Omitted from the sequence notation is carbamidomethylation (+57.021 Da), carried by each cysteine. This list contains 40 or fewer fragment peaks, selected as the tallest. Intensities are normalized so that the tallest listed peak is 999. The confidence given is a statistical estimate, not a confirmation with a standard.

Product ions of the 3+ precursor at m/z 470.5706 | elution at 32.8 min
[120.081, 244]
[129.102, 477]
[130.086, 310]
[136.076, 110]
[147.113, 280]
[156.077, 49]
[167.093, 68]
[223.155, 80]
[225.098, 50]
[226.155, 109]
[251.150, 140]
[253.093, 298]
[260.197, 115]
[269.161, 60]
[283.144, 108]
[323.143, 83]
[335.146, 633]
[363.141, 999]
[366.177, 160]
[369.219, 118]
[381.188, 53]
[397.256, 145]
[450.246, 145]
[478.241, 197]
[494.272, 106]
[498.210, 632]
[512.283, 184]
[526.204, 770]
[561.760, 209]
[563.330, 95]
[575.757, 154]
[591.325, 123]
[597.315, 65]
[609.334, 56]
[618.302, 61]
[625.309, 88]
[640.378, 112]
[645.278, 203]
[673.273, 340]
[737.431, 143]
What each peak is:
ion	m/z
F immonium	120.081
y1-H2O	129.102
y1-NH3	130.086
Y immonium	136.076
y1	147.113
int(HL-CO)	223.155
int(DH-CO)	225.098
int(PK)	226.155
int(HL)	251.150
int(DH)	253.093
y2	260.197
a4	335.146
b4	363.141
int(DHL)	366.177
y6²⁺	369.219
int(KDH)	381.188
y3	397.256
int(PKDH)	478.241
y4-H2O	494.272
a5	498.210
y4	512.283
b5	526.204
b10²⁺	575.757
int(PKDHL)	591.325
y5	640.378
a6	645.278
b6	673.273
y6	737.431
Assignment: (pyro)-QGGHYFPKDHLK (confidence 99%)
Mods: cyclisation to pyroglutamate on the N-terminus; Error: +0.8 ppm; From protein: Glycine amidinotransferase, mitochondrial (GATM, P50440); Location: 110-121; Organism: Homo sapiens

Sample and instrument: Biological source: Homo sapiens. Sample details: clinical group: histologically normal; time: fetal; material: liver; extract: basic reversed-phase peptide fractionation; method: basic reversed-phase fractionation, LTQ Orbitrap Elite; fraction: 23. The protease used was trypsin. These are HCD spectra.